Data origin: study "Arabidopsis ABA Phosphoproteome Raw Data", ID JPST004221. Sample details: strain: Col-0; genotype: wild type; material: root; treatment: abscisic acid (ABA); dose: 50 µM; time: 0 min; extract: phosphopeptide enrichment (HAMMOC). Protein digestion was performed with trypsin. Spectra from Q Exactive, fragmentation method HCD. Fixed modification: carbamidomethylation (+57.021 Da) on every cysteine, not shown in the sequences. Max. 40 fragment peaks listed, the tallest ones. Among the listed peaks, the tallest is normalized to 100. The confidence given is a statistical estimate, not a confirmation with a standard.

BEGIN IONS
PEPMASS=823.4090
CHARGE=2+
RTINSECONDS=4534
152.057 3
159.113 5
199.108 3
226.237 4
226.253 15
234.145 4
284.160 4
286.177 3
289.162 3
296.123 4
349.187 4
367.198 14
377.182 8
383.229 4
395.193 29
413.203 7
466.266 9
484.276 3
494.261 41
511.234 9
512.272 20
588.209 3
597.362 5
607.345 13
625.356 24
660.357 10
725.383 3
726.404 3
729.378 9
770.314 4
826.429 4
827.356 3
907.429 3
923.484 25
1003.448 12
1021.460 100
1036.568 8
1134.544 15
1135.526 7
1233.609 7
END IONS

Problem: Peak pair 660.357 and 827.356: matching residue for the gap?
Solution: Delta = 166.999; match: serine (S) with phosphorylation (residue mass 166.998).

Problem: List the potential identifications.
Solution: EPSVVIPPS(+79.97)PETVSK
Conf.: very high, 98%

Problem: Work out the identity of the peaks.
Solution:
mz,ion
199.108,a2
234.145,y2
284.160,int(PSV)
286.177,int(SVV)
296.123,b3-H2O
383.229,int(PSVV)
395.193,b4-H2O
413.203,b4
484.276,a5
494.261,b5-H2O
511.234,y9^2+
512.272,b5
588.209,int(PPS(+79.97)PE)
597.362,a6
607.345,b6-H2O
625.356,b6
660.357,y6
729.378,y7-H3PO4
826.429,y8-H3PO4
827.356,y7
923.484,y9-H3PO4
1003.448,y9-H2O
1021.460,y9
1036.568,y10-H3PO4
1134.544,y10
1233.609,y11

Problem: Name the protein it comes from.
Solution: Protein kinase domain-containing protein (At5g44290, A0A384LHS9), residues 92 to 106 (not unique: other genes encoding it, 1).

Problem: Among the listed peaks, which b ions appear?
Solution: b4, b5 and b6.

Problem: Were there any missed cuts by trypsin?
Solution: None.

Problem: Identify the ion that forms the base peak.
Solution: m/z 1021.460 is labelled y9, which refers to the last 9 residues (PPSPETVSK), charge 1+.